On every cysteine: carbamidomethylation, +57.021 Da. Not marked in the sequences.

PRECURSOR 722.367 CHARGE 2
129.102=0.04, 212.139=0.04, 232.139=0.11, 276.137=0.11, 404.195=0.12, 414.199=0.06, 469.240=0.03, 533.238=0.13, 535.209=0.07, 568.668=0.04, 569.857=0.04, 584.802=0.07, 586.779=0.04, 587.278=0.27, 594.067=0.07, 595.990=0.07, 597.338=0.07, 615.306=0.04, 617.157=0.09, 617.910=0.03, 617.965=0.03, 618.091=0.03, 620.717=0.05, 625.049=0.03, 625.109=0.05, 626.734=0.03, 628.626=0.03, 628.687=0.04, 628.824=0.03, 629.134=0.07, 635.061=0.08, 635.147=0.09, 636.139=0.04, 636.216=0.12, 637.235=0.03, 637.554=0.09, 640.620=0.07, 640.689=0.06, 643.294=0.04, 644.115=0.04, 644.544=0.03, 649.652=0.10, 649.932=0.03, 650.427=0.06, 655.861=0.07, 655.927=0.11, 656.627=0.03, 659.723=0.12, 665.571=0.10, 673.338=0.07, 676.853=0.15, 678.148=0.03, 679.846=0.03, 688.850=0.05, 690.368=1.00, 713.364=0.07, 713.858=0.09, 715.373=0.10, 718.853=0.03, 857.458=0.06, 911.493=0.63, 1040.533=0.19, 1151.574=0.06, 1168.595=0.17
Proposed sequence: M[Oxidation]KQEPVKPEEGR
Assignment confidence: 99%
Mods: oxidation on M1
Backbone bonds with an ion: 6 of 11
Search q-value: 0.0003
Protein: Transforming protein RhoA (RHOA, P61586)
Observed mass: 1442.719 Da
Residues whose order the peaks leave open: M1-K2, P5-V6, P8-E10, G11-R12
Ion assignments: 212.14 (b2-CH4SO), 232.14 (y2), 276.14 (b2), 404.20 (b3), 469.24 (b8-NH3^2+), 533.24 (b4), 584.80 (y10^2+), 587.28 (y5), 690.37 (precursor-CH4SO^2+), 713.36 (precursor-H2O^2+), 713.86 (precursor-NH3^2+), 715.37 (y6), 857.46 (b7), 911.49 (y8), 1040.53 (y9), 1151.57 (y10-NH3), 1168.60 (y10)

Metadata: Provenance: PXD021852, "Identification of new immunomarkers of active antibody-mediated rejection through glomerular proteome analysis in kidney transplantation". The sample was sourced from Homo sapiens. The sample: material: laser-microdissected glomeruli from FFPE kidney allograft biopsy. Proteolysis: trypsin. The data come from Orbitrap Fusion Lumos.